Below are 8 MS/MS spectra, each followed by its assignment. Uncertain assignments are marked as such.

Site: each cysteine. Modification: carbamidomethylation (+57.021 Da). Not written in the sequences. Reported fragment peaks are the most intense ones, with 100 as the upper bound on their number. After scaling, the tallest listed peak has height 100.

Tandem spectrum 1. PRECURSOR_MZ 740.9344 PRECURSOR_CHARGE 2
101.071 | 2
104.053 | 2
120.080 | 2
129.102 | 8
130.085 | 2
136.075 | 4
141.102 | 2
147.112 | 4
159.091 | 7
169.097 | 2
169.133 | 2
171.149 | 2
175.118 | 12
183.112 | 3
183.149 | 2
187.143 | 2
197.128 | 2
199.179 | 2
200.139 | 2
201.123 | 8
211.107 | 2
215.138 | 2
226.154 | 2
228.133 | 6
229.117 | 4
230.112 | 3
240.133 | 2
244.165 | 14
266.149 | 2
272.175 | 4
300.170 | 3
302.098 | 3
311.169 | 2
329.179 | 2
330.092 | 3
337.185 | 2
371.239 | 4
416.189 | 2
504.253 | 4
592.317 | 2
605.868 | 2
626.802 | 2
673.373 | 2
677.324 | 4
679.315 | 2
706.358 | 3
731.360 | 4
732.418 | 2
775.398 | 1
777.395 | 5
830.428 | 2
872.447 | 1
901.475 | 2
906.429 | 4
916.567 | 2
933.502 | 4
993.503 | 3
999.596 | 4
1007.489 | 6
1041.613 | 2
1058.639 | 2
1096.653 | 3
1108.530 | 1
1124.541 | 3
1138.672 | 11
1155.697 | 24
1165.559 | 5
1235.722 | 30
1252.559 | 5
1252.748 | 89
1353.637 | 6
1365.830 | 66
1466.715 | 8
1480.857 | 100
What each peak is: imm. Y (136.075) | internal PA-CO (141.102) | internal PA (169.097) | internal PV-CO (169.133) | y1 (175.118) | internal PV (197.128) | a2 (201.123) | b2-H2O (211.107) | b2 (229.117) | internal PAA (240.133) | internal PPA (266.149) | internal PPAA (337.185) | y3 (371.239) | y5-NH3 (673.373) | precursor-NH3²⁺ (732.418) | y7 (916.567) | y9-NH3 (1041.613) | y9 (1058.639) | y10-NH3 (1138.672) | y10 (1155.697) | y11-NH3 (1235.722) | y11 (1252.748) | y12 (1365.830) | precursor (1480.857)
Match: DLPPAALLYRPVR 0.99
PTMs: none; Calculated mass: 1479.8562 Da; Protein: Constitutive coactivator of PPAR-gamma-like protein 1 (FAM120A, Q9NZB2)

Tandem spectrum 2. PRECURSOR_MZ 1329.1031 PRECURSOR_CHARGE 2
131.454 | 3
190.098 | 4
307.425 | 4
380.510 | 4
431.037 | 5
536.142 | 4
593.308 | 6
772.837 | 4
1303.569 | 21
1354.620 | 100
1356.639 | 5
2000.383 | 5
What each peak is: b11 (1303.569) | y11 (1354.620)
Match: RRHDAASQEDHDKPYVCDICGK 0.60

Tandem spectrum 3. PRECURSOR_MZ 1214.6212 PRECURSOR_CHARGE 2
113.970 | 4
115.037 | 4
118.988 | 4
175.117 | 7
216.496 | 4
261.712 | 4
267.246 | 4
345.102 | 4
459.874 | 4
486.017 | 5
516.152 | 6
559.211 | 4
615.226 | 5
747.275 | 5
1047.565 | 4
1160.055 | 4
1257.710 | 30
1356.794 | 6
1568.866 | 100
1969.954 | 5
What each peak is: y1 (175.117) | internal DDN (345.102) | b5-NH3 (516.152) | b6-NH3 (615.226) | b7 (747.275) | y9 (1047.565) | y11 (1257.710) | y12 (1356.794) | y14 (1568.866)
Match: STDDNVDIPDVPLLAAQTFIQR 0.60

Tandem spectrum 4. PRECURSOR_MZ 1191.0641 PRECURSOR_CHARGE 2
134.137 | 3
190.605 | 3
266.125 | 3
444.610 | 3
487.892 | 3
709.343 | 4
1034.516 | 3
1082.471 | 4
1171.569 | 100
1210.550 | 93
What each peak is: b11 (1171.569) | y10 (1210.550)
Match: AGM[Oxidation]GQLREQLASAFQEQMDVR 0.15; AGMGQLREQLASAFQEQM[Oxidation]DVR 0.10
Same sequence; the site is what is uncertain.

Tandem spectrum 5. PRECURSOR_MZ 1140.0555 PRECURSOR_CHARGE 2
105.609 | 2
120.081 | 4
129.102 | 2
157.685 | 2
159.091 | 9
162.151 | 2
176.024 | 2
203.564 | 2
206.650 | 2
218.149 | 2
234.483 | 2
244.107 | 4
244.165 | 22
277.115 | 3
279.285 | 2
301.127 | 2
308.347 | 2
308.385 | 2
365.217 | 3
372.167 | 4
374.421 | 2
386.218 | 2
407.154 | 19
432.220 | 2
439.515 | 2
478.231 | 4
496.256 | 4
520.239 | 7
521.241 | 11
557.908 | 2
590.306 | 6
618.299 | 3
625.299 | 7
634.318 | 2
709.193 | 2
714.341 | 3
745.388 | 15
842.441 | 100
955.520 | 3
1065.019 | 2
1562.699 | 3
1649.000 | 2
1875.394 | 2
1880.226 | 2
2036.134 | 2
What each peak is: imm. F (120.081) | y1-H2O (129.102) | imm. W (159.091) | y2 (218.149) | internal GW (244.107) | internal FE (277.115) | internal GWG (301.127) | internal LPPG (365.217) | internal AGWG (372.167) | y4 (478.231) | internal PPGLM (496.256) | a6 (590.306) | b6 (618.299) | internal PPGLME (625.299) | y7 (745.388) | y8 (842.441) | y9 (955.520)
Match: VAGWGFVSDFEELPPGLMEAK 0.90
PTMs: none; Calculated mass: 2278.0980 Da; Protein: Serine protease 57 (PRSS57, Q6UWY2)

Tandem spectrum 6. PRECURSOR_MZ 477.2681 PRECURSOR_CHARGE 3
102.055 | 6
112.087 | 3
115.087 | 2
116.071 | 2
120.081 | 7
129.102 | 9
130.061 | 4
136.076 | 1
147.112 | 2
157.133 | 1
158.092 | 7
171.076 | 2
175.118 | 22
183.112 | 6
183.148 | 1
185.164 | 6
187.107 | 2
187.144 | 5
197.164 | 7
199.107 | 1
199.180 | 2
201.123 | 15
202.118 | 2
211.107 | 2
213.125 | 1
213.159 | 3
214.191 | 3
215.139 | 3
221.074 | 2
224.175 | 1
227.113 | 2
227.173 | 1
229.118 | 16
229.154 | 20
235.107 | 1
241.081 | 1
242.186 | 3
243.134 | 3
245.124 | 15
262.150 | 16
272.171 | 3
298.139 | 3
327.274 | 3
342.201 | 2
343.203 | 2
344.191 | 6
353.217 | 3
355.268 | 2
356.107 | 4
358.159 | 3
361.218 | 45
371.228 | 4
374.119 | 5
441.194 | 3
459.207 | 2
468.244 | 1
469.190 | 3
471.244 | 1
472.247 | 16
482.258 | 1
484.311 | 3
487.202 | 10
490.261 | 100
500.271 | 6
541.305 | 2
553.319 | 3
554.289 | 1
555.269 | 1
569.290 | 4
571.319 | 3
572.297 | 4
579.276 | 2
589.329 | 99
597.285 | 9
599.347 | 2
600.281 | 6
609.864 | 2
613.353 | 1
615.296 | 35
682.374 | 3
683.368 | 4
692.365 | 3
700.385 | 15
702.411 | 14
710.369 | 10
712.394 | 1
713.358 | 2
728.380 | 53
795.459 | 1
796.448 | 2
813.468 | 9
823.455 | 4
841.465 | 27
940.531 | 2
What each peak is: imm. E (102.055) | imm. R-NH3 (112.087) | y1-NH3 (158.092) | y1 (175.118) | internal LV-CO (185.164) | internal VS (187.107) | internal LL-CO (199.180) | internal DL-CO (201.123) | internal LV (213.159) | a2 (214.191) | internal LE-CO (215.139) | b2-H2O (224.175) | internal LL (227.173) | internal DL (229.118) | b2 (242.186) | internal LE (243.134) | y2-NH3 (245.124) | y2 (262.150) | internal DLL (342.201) | y3-NH3 (344.191) | b3-H2O (353.217) | internal EED-H2O (356.107) | internal EDL (358.159) | y3 (361.218) | b3 (371.228) | internal EED (374.119) | internal EDLL (471.244) | y4-H2O (472.247) | b4-H2O (482.258) | internal LEED (487.202) | y4 (490.261) | b4 (500.271) | y5-H2O (571.319) | y5-NH3 (572.297) | y5 (589.329) | b5-H2O (597.285) | b5 (615.296) | a6 (700.385) | y6 (702.411) | b6-H2O (710.369) | b6 (728.380) | a7 (813.468) | b7-H2O (823.455) | b7 (841.465) | b8 (940.531)
Match: KLEEDLLVEVSR 0.99
PTMs: none; Calculated mass: 1428.7824 Da; Protein: Choline/ethanolamine kinase (CHKB, Q9Y259)

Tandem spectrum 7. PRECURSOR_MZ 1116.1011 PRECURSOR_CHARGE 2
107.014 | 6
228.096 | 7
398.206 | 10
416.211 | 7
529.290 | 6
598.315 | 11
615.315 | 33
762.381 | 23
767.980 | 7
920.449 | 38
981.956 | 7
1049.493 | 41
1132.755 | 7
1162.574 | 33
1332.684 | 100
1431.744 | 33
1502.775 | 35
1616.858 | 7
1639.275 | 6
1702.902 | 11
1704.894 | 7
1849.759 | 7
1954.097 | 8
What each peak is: b3-H2O (228.096) | b5-H2O (398.206) | b5 (416.211) | b6 (529.290) | b7-H2O (598.315) | y6 (615.315) | y7 (762.381) | y9 (920.449) | y10 (1049.493) | y11 (1162.574) | y13 (1332.684) | y14 (1431.744) | y15 (1502.775) | b17 (1616.858) | y17 (1702.902)
Match: STGVALSIAVGLLEGTFPNTGAR 0.90
PTMs: none; Calculated mass: 2230.1957 Da; Protein: Protein transport protein Sec23B (SEC23B, Q15437)

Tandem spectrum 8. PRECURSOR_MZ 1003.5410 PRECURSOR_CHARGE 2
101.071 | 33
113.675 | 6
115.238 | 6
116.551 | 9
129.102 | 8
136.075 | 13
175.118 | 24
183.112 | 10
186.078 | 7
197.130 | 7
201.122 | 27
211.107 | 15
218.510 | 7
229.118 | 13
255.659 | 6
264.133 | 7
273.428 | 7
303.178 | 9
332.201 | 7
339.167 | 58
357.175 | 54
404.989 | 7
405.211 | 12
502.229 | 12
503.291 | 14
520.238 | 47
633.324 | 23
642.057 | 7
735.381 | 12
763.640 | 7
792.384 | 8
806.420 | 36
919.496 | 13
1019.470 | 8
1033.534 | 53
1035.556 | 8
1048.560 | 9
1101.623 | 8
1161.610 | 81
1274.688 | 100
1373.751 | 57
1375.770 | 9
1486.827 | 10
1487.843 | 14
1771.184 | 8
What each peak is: imm. Q (101.071) | imm. Y (136.075) | y1 (175.118) | a2 (201.122) | b2-H2O (211.107) | b2 (229.118) | y2 (303.178) | b3-H2O (339.167) | b3 (357.175) | internal QYI (405.211) | b4-H2O (502.229) | y4 (503.291) | b4 (520.238) | b5 (633.324) | y6 (735.381) | y7 (806.420) | y8 (919.496) | y9 (1033.534) | y10 (1161.610) | y11 (1274.688) | y12 (1373.751) | y13 (1486.827) | y13 isotope (1487.843)
Match: EVQYIVLQNIATMSIQR 0.99
PTMs: none; Calculated mass: 2005.0666 Da; Protein: AP-3 complex subunit beta-1 (AP3B1, O00203)

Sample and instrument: Origin (species): Homo sapiens. The enzyme used for digestion was trypsin. Measured on Q Exactive. Peaks come from MaxQuant's processed lists, in which most multiply charged fragments are given as 1+.